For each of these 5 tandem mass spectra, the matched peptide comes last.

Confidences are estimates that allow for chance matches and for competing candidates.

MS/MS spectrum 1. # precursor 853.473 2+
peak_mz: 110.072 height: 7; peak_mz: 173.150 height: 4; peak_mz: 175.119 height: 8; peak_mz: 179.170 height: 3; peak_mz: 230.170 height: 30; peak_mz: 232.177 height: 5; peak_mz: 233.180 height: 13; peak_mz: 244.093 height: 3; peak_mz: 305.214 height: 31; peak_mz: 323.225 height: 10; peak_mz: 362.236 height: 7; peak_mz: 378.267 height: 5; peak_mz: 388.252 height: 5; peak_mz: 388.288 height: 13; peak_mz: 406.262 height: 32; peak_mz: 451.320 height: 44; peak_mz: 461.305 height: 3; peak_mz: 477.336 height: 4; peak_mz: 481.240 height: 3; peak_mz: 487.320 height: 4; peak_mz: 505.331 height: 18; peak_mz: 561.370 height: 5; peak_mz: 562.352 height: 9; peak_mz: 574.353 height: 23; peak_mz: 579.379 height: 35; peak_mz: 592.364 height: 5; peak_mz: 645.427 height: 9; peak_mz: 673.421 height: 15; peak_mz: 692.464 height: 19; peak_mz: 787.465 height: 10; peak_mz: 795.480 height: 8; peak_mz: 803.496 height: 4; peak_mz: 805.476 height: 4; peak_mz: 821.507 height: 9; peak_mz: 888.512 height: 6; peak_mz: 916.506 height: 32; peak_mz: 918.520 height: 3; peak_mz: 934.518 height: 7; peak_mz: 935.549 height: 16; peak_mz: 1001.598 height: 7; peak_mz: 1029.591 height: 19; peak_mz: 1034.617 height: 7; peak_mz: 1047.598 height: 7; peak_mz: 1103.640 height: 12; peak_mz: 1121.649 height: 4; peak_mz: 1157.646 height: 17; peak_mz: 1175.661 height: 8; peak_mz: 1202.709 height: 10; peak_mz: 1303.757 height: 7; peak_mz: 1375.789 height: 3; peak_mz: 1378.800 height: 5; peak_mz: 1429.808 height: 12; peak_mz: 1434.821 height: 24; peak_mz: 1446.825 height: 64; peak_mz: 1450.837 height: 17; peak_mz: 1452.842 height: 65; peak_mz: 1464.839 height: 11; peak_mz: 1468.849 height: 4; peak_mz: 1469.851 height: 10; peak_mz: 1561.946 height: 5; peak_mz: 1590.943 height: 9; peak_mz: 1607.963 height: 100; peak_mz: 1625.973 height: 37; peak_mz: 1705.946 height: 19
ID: (+304.21)-TVS(+79.97)VNEIQK(+304.21)
Conf.: near certain
Protein match: Xin actin-binding repeat-containing protein 2 (XIRP2, A4UGR9) | Location: 1263-1271
Marked peaks:
- y1, 451.320
- y2, 579.379
- y3, 692.464
- y4, 821.507
- y5, 935.549
- y6, 1034.617
- b1, 406.262
- b2, 505.331
- y2-H2O, 561.370
- y2-NH3, 562.352
- y4-H2O, 803.496
- y5-NH3, 918.520
- y7-H3PO4, 1103.640
- y8-H3PO4, 1202.709
- b2-H2O, 487.320
- b3-H3PO4, 574.353
- b4-H3PO4, 673.421
- b5-H3PO4, 787.465
- b6-H3PO4, 916.506
- b7-H3PO4, 1029.591
- b8-H3PO4, 1157.646
- a1, 378.267
- a2, 477.336
- precursor, 1705.946
- intact tag, 305.214

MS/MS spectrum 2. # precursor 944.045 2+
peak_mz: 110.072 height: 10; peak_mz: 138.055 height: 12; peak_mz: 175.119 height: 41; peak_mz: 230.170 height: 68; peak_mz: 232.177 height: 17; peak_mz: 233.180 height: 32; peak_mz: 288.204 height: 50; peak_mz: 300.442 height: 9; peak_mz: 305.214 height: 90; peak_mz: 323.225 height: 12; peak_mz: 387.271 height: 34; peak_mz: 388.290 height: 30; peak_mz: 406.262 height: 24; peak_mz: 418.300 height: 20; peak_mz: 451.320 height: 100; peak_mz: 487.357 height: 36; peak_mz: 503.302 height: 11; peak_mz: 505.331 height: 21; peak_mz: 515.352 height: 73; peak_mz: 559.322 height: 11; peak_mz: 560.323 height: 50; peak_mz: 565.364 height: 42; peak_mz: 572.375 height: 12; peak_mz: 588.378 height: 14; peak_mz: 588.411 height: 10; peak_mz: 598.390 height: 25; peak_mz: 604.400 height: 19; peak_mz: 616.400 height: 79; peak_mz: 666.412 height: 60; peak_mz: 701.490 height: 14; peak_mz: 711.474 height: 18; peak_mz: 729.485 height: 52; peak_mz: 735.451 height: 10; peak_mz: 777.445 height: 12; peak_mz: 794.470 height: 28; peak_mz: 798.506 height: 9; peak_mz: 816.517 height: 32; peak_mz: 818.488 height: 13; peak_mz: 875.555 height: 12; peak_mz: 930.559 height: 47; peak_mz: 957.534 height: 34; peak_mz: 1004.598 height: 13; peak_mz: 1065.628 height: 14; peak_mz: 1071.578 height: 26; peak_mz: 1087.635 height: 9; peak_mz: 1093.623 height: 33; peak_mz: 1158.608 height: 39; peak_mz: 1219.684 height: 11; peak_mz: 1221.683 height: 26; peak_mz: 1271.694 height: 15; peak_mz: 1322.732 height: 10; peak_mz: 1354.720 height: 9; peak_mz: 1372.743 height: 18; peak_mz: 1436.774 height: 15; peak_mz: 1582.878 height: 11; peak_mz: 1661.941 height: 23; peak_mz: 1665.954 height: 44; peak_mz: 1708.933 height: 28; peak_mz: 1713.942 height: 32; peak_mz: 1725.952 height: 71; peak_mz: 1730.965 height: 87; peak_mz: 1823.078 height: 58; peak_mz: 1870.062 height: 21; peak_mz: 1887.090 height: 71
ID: (+304.21)-PLTLSNYQTNK(+304.21)
Conf.: near certain
Protein match: Cystatin-B (CSTB, P04080) | Location: 79-89
Marked peaks:
- y1, 451.320
- y2, 565.364
- y3, 666.412
- y4, 794.470
- y5, 957.534
- y6, 1071.578
- y7, 1158.608
- y8, 1271.694
- y9, 1372.743
- b2, 515.352
- b3, 616.400
- b4, 729.485
- b5, 816.517
- b6, 930.559
- b7, 1093.623
- b8, 1221.683
- b9, 1322.732
- b10, 1436.774
- y4-NH3, 777.445
- y9-H2O, 1354.720
- b3-H2O, 598.390
- b4-H2O, 711.474
- b5-H2O, 798.506
- a2, 487.357
- a3, 588.411
- a4, 701.490
- a7, 1065.628
- precursor, 1887.090
- intact tag, 305.214

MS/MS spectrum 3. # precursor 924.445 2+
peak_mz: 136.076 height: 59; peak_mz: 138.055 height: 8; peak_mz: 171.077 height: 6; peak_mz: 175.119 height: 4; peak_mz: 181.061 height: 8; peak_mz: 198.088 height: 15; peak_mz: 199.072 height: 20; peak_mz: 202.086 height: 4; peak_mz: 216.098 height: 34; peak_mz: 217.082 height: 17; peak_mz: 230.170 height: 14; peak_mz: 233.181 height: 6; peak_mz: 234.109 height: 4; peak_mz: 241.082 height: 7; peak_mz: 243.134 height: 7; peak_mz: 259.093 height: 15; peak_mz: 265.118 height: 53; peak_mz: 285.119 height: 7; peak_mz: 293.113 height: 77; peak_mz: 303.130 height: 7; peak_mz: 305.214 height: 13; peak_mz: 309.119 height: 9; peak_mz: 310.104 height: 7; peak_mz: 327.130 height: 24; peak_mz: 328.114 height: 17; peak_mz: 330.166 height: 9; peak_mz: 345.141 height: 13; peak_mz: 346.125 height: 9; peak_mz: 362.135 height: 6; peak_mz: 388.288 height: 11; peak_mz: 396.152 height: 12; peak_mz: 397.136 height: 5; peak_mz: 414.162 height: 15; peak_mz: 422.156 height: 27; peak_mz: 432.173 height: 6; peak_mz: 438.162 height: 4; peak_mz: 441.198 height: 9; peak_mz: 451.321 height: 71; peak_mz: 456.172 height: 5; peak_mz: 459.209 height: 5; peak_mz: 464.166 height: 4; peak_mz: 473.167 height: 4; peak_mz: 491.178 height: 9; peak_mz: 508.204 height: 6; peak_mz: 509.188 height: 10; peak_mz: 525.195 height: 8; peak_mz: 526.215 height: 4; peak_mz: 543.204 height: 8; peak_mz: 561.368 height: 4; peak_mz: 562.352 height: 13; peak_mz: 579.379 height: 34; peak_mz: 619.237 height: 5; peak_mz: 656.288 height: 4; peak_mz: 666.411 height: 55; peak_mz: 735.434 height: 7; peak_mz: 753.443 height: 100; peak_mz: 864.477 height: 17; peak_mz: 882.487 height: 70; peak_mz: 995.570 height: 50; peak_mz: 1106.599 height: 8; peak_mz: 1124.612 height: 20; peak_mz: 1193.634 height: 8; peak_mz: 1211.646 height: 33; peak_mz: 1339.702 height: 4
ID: YEESQSELESSQK(+304.21)
Conf.: near certain
Marked peaks:
- y1, 451.321
- y2, 579.379
- y3, 666.411
- y4, 753.443
- y5, 882.487
- y6, 995.570
- y7, 1124.612
- y8, 1211.646
- y9, 1339.702
- b2, 293.113
- b3, 422.156
- b4, 509.188
- y2-H2O, 561.368
- y2-NH3, 562.352
- y4-H2O, 735.434
- y5-H2O, 864.477
- y7-H2O, 1106.599
- y8-H2O, 1193.634
- b4-H2O, 491.178
- b5-H2O, 619.237
- a2, 265.118
- SQ-H2O internal, 198.088
- ES-H2O internal, 199.072
- SQ internal, 216.098
- ES internal, 217.082
- EE-H2O internal, 241.082
- EL internal, 243.134
- EE internal, 259.093
- SQS-H2O internal, 285.119
- SQS internal, 303.130
- ESQ-H2O internal, 327.130
- EES-H2O internal, 328.114
- SEL internal, 330.166
- ESQ internal, 345.141
- EES internal, 346.125
- ESQS internal, 432.173
- SELE internal, 459.209
- imm(Y), 136.076
- intact tag, 305.214

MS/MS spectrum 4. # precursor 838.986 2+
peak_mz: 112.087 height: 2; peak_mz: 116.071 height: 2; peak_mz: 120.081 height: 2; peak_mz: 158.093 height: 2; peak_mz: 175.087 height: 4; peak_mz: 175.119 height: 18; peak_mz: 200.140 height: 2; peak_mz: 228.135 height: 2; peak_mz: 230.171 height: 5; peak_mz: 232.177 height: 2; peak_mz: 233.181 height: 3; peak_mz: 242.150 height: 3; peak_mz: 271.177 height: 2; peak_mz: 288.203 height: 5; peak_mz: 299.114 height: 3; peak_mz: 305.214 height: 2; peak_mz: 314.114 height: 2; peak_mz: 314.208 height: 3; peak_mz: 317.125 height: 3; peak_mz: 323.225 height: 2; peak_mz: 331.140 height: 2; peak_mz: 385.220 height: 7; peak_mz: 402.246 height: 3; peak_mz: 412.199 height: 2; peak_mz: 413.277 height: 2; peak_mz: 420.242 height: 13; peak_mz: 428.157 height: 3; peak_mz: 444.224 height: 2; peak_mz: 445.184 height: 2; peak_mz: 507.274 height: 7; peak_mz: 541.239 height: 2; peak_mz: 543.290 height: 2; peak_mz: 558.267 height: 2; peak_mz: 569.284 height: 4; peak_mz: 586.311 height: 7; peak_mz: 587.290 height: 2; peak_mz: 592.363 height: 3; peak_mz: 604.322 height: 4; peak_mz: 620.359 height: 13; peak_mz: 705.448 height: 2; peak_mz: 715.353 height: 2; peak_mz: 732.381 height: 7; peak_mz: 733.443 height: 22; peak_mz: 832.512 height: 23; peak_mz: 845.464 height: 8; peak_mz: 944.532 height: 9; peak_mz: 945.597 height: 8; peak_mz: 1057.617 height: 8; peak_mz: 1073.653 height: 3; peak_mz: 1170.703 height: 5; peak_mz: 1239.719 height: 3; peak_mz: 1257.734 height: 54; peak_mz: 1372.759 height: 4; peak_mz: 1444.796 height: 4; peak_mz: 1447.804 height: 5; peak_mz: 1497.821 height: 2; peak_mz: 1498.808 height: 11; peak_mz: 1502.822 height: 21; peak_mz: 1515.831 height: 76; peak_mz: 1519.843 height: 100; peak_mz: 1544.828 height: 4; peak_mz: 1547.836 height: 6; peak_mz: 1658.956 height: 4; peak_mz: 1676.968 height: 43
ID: (+304.21)-DSLLVIQW(+15.99)NIR
Conf.: very likely
Protein match: Myosin-7 (MYH7, P12883) | Location: 809-819
Marked peaks:
- y1, 175.119
- y2, 288.203
- y3, 402.246
- y4, 604.322
- y5, 732.381
- y6, 845.464
- y7, 944.532
- y8, 1057.617
- y9, 1170.703
- y10, 1257.734
- b1, 420.242
- b2, 507.274
- b3, 620.359
- b4, 733.443
- b5, 832.512
- b6, 945.597
- b7, 1073.653
- y1-NH3, 158.093
- y2-NH3, 271.177
- y3-NH3, 385.220
- y4-H2O, 586.311
- y4-NH3, 587.290
- y5-NH3, 715.353
- y10-H2O, 1239.719
- a3, 592.363
- a4, 705.448
- precursor, 1676.968
- NI-CO internal, 200.140
- NI internal, 228.135
- IQ internal, 242.150
- SLL internal, 314.208
- W(+15.99)N internal, 317.125
- QW(+15.99) internal, 331.140
- SLLV internal, 413.277
- IQW(+15.99) internal, 444.224
- QW(+15.99)N internal, 445.184
- VIQW(+15.99) internal, 543.290
- IQW(+15.99)N internal, 558.267
- imm(R-NH3), 112.087
- intact tag, 305.214

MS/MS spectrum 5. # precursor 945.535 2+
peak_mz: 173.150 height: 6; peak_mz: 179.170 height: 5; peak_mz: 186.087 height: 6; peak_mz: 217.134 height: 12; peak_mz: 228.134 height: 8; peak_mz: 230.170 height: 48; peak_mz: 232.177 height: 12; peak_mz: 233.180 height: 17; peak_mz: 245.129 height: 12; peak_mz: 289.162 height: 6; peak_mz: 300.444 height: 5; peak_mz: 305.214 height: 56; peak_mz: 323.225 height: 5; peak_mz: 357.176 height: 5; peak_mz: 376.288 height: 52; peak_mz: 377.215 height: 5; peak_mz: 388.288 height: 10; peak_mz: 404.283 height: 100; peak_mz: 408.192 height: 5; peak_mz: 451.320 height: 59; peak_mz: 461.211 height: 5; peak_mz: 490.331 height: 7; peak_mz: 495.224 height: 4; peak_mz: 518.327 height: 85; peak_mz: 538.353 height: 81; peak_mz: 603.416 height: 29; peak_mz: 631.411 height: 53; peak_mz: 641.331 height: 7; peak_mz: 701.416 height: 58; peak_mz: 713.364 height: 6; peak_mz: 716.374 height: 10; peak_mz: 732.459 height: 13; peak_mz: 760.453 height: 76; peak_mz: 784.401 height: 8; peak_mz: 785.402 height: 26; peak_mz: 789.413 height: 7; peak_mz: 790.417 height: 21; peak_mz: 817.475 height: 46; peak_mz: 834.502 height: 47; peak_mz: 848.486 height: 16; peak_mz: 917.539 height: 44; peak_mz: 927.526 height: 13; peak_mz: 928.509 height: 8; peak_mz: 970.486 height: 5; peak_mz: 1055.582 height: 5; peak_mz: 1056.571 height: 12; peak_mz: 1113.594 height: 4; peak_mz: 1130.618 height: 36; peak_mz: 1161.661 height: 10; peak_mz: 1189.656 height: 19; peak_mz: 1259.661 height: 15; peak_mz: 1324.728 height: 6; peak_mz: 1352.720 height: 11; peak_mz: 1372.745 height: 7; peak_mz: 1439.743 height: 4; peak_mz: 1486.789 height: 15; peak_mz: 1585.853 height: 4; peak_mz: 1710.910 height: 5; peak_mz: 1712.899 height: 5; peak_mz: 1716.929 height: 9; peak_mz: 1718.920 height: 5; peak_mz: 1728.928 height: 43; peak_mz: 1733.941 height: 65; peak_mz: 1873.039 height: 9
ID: (+304.21)-VNLEGQPFYSK(+304.21)
Conf.: near certain
Protein match: LIM domain-binding protein 3 (LDB3, O75112) | Location: 702-712
Marked peaks:
- y1, 451.320
- y2, 538.353
- y3, 701.416
- y4, 848.486
- y7, 1130.618
- y8, 1259.661
- y9, 1372.745
- y10, 1486.789
- b1, 404.283
- b2, 518.327
- b3, 631.411
- b4, 760.453
- b5, 817.475
- b8, 1189.656
- b9, 1352.720
- b10, 1439.743
- y6-H2O, 1055.582
- y6-NH3, 1056.571
- y7-NH3, 1113.594
- b6-H2O, 927.526
- b6-NH3, 928.509
- a1, 376.288
- a2, 490.331
- a3, 603.416
- a4, 732.459
- a8, 1161.661
- a9, 1324.728
- GQ internal, 186.087
- PF-CO internal, 217.134
- NL internal, 228.134
- PF internal, 245.129
- NLE internal, 357.176
- PFY internal, 408.192
- PFYS internal, 495.224
- intact tag, 305.214

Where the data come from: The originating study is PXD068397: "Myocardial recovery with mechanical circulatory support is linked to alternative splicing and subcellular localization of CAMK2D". This one is from Homo sapiens. The enzyme used for digestion was trypsin. Mass spectrometer used: Q Exactive HF-X. Processing: isotope clusters collapsed and converted to charge 1; other peaks left as measured.